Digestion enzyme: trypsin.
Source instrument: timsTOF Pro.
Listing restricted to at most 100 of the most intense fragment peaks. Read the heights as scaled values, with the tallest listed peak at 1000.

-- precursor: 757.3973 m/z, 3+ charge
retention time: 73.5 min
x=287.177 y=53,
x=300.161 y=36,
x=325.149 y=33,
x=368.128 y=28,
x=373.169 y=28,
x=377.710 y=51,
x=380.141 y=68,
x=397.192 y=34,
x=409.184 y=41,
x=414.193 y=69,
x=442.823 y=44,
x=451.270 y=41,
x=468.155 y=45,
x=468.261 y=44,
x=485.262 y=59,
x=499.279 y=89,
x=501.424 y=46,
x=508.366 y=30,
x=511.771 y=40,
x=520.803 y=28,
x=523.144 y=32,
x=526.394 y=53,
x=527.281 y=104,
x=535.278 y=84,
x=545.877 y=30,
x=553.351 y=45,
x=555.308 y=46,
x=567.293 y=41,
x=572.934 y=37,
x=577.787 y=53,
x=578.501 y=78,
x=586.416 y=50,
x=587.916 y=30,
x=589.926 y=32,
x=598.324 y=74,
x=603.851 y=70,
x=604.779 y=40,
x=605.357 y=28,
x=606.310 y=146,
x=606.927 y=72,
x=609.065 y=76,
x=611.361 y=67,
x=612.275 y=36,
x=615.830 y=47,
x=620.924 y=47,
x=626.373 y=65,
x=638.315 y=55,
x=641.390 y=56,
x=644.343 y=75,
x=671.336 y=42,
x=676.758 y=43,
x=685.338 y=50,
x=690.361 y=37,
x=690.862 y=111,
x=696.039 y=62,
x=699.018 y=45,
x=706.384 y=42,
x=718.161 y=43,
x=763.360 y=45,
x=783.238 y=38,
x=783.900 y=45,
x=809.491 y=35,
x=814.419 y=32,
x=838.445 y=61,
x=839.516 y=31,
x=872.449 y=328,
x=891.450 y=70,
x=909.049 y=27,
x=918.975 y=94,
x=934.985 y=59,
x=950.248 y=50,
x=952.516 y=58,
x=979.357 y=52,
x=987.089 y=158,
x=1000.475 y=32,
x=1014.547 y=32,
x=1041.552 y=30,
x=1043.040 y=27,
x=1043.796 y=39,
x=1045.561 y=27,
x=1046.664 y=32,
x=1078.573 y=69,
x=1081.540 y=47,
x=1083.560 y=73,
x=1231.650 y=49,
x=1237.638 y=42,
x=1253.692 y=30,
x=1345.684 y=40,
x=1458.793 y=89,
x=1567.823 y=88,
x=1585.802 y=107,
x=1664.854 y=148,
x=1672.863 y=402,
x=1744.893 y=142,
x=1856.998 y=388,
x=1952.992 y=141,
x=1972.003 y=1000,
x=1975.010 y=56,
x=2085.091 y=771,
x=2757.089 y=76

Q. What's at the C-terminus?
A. Lysine (K)

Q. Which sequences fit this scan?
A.
1. NALDLASQRAPIEWVAVDSSK - 0.99

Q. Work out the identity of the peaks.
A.
373.169 → int AVDS
414.193 → b4+
485.262 → b9++
511.771 → b10-H2O++
527.281 → b5+
535.278 → y5+
567.293 → y10++
598.324 → b6+
606.310 → y6+
615.830 → y11++
685.338 → b7+
690.361 → b13++
872.449 → y16++
891.450 → y8+
1043.040 → y19++
1078.573 → y20++
1567.823 → y14-H2O+
1585.802 → y14+
1664.854 → b15+
1672.863 → y15+
1856.998 → y17+
1972.003 → y18+
2085.091 → y19+

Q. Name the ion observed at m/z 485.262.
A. m/z 485.262, ion b9++, the first 9 residues (NALDLASQR), charge 2+.

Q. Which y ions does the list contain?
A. y5, y6, y8, y10, y11, y14, y15, y16, y17, y18, y19 and y20.

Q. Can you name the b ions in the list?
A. b4, b5, b6, b7, b9, b13 and b15.